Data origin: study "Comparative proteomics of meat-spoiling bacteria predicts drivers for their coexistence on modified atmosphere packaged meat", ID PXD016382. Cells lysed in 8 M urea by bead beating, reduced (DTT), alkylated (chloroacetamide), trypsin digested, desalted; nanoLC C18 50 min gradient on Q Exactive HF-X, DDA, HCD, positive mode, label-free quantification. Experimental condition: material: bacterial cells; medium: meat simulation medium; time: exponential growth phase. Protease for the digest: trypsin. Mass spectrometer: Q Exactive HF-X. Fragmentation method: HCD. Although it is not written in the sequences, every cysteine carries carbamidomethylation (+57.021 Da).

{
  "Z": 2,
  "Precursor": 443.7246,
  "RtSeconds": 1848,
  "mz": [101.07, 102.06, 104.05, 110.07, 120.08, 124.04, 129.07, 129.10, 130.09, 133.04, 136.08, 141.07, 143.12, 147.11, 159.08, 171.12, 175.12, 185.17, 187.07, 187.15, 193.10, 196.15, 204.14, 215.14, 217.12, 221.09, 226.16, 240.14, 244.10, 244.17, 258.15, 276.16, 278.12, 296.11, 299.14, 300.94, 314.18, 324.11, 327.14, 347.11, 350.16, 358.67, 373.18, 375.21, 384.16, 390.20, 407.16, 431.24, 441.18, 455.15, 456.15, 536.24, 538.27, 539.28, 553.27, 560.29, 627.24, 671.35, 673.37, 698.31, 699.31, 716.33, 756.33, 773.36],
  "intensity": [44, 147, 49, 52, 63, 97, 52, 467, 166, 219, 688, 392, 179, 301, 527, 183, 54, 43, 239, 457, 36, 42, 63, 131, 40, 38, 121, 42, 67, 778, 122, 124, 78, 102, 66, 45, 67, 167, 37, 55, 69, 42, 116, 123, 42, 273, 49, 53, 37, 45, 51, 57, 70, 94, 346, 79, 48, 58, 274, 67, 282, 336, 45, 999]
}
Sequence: LGYYNEK 99%
Mods: none | Intensity explained: 52% | Backbone bonds with an ion: 6 of 6 | Species: Carnobacterium maltaromaticum | Precursor neutral mass: 885.435 Da | Stretches of unproven order: none
Ion assignments: y6 773.36, imm Y 136.08, y1-H2O 129.10, y4 553.27, y5 716.33, y1 147.11, y5-NH3 699.31, y3 390.20, b2 171.12, a2 143.12, y1-NH3 130.09, imm E 102.06, y2 276.16, y2-H2O 258.15, y3-NH3 373.18, int YN 278.12, y5-NH3++ 350.16, int NE 244.10, int YY-CO 299.14, y4-NH3 536.24, int YNE 407.16, y6-NH3 756.33, int GYY 384.16, y5++ 358.67, int GY 221.09, int YY 327.14, int YYN 441.18, int GY-CO 193.10
Likely also present: GECYMPK/2 at m/z 442.69, with b2 187.07, y2 244.17, b3 347.11, y3 375.21, y4 538.27, y5 698.31